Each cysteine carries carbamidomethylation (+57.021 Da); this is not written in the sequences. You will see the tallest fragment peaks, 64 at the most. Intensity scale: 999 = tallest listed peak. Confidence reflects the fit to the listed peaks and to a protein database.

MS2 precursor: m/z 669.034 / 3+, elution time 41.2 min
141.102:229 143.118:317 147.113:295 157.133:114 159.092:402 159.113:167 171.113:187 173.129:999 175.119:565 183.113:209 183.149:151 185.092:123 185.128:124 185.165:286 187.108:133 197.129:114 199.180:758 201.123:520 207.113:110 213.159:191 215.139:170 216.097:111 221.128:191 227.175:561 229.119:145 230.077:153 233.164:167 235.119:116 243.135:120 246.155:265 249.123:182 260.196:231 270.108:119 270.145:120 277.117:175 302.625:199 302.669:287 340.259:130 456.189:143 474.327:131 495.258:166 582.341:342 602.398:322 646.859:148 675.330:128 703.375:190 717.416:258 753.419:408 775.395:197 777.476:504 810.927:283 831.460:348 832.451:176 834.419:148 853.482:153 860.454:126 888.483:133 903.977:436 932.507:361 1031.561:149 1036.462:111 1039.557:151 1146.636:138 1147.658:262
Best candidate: ILLAGETFEVTNDGATILK
Estimated confidence: confident
Next best: none
Mods: none | Calculated monoisotopic mass: 2004.0779 Da | Bond coverage: 10 of 18 | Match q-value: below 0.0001 | From protein: T-complex protein 1 subunit beta (EmuJ_000702700, A0A068Y3Z8) | Organism: Echinococcus multilocularis | Residues whose order the peaks leave open: A4-E9, G14-A15, T16-I17
Annotation:
141.102 229 ?
143.118 317 ?
147.113 295 y1
157.133 114 ?
159.092 402 ?
159.113 167 ?
171.113 187 ?
173.129 999 ?
175.119 565 ?
183.113 209 ?
183.149 151 ?
185.092 123 ?
185.128 124 ?
185.165 286 ?
187.108 133 ?
197.129 114 ?
199.180 758 a2
201.123 520 ?
207.113 110 ?
213.159 191 ?
215.139 170 ?
216.097 111 ?
221.128 191 ?
227.175 561 b2
229.119 145 ?
230.077 153 ?
233.164 167 ?
235.119 116 ?
243.135 120 ?
246.155 265 ?
249.123 182 ?
260.196 231 y2
270.108 119 ?
270.145 120 ?
277.117 175 ?
302.625 199 ?
302.669 287 ?
340.259 130 b3
456.189 143 ?
474.327 131 y4
495.258 166 ?
582.341 342 ?
602.398 322 y6
646.859 148 ?
675.330 128 ?
703.375 190 ?
717.416 258 y7
753.419 408 ?
775.395 197 ?
777.476 504 ?
810.927 283 ?
831.460 348 y8
832.451 176 ?
834.419 148 ?
853.482 153 ?
860.454 126 ?
888.483 133 ?
903.977 436 ?
932.507 361 y9
1031.561 149 y10
1036.462 111 ?
1039.557 151 ?
1146.636 138 ?
1147.658 262 ?

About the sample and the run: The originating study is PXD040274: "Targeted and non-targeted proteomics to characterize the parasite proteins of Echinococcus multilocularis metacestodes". The biological source of the sample is Echinococcus multilocularis. Sample details: material: metacestode vesicle tissue; method: nanoLC C18, Q Exactive, data-dependent label-free. Protease for the digest: trypsin. The spectra were recorded with HCD fragmentation.